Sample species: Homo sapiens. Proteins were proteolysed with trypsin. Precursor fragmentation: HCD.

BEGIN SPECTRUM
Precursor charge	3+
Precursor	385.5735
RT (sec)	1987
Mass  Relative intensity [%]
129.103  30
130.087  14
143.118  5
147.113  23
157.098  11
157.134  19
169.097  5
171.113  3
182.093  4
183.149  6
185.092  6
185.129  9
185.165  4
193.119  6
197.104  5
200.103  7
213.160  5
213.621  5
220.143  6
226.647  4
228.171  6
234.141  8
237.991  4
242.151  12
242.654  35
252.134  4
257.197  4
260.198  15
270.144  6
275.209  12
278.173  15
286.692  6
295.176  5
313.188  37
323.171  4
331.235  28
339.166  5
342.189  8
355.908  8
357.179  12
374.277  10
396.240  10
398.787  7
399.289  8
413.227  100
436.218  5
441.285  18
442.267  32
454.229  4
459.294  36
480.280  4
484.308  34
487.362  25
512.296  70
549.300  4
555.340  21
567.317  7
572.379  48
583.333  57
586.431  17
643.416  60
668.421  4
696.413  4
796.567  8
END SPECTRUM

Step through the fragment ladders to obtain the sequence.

The precursor appears at m/z 385.5735 with charge 3+; its neutral mass is 1153.699 Da.

In the y series, reading runs from the C-terminus and begins at water plus a proton (19.018):
y1 147.113: +128.095 = K
y2 260.198: +113.085 = L/I
y3 331.235: +71.037 = A
y4 459.294: +128.059 = Q
y5 572.379: +113.085 = L/I
y6 643.416: +71.037 = A
The last y ion falls 511.29 short of MH+, which corresponds to a gap that this step does not resolve

b ions: N-terminus first, starting mass one proton (1.007):
b(n) 512.296: +511.289 = a gap that this step does not resolve
b(n) 583.333: +71.037 = A
b(n) 696.413: +113.080 = L/I

The steps fix [511.289 Da]ALQALK, where a mass stands for residues that they leave open. Leu and Ile weigh the same, so both are written L.

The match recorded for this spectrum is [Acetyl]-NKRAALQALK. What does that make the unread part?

[Acetyl]-NKRA weighs 511.287, for the gap of 511.289.
Peptide mass: 1153.693 Da (calculated).

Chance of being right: 98%
Annotated peaks:
| m/z | ion |
|---|---|
| 129.10 | y1-H2O |
| 130.09 | y1-NH3 |
| 147.11 | y1 |
| 157.13 | internal AL-CO |
| 185.13 | internal AL |
| 200.10 | internal QA |
| 242.15 | internal LQ |
| 260.20 | y2 |
| 286.69 | y5^2 |
| 313.19 | internal ALQ |
| 331.24 | y3 |
| 441.29 | y4-H2O |
| 442.27 | y4-NH3 |
| 459.29 | y4 |
| 512.30 | b4 |
| 555.34 | a5 |
| 572.38 | y5 |
| 583.33 | b5 |
| 643.42 | y6 |
| 668.42 | a6 |
| 696.41 | b6 |